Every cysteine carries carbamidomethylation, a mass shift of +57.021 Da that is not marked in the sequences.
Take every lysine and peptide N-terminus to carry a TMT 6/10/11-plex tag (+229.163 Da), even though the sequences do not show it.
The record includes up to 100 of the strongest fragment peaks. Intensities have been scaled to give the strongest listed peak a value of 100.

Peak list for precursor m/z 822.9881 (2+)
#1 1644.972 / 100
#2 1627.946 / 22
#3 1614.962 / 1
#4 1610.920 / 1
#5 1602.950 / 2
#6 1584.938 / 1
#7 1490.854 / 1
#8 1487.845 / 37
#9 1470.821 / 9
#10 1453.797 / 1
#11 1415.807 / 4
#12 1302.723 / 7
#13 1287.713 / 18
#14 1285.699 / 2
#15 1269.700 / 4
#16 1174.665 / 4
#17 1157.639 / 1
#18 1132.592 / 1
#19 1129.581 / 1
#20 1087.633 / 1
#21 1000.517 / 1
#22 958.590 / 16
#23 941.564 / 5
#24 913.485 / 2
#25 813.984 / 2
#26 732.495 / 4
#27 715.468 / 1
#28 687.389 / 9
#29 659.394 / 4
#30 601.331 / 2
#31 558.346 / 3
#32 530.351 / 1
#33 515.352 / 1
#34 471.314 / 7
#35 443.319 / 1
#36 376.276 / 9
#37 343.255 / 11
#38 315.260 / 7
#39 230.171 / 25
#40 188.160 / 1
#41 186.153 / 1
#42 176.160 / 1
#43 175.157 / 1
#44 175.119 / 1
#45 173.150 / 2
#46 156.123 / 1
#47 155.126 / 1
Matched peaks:
376.276: y1 +K
732.495: y4 +SIR
958.590: y6 +PE
1087.633: y7 +E
1174.665: y8 +S
1302.723: y9 +Q
343.255: b1 +L
471.314: b2 +Q
558.346: b3 +S
687.389: b4 +E
913.485: b6 +PE
1000.517: b7 +S
1269.700: b9 +IR
515.352: y2-NH3
715.468: y4-NH3
941.564: y6-NH3
1157.639: y8-NH3
1285.699: y9-NH3
315.260: a1
443.319: a2
530.351: a3
659.394: a4
813.984: precursor-H2O++
1644.972: precursor
230.171: cleaved tag
Proposed sequence: LQSEPESIRK
Chance of being right: 0.99
Other possibilities: none close
PTMs: only the fixed ones
Molecular formula: C66[13C]8H127N17[15N]2O22
Matched intensity: 67%
Cleavages seen: 7 of 9
Measured neutral mass: 1643.962 Da
Order not fixed by the main ion series: P5-E6, I8-R9

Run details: The analysed material came from Homo sapiens. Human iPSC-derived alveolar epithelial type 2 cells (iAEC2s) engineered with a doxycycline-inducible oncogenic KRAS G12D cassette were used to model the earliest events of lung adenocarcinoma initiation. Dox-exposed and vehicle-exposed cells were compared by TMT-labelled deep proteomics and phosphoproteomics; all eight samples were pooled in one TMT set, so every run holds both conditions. Conditions of this sample: strain: iPSC line with NKX2-1 GFP and SFTPC tdTomato reporters; material: iPSC-derived alveolar epithelial type 2 cells; genotype: doxycycline-inducible KRAS G12D in AAVS1; extract: whole proteome; tmt mix: doxycycline vs vehicle. Peptides were produced with trypsin as the protease. Data acquired on Q Exactive HF-X. Processing: isotope clusters collapsed and converted to charge 1; other peaks left as measured.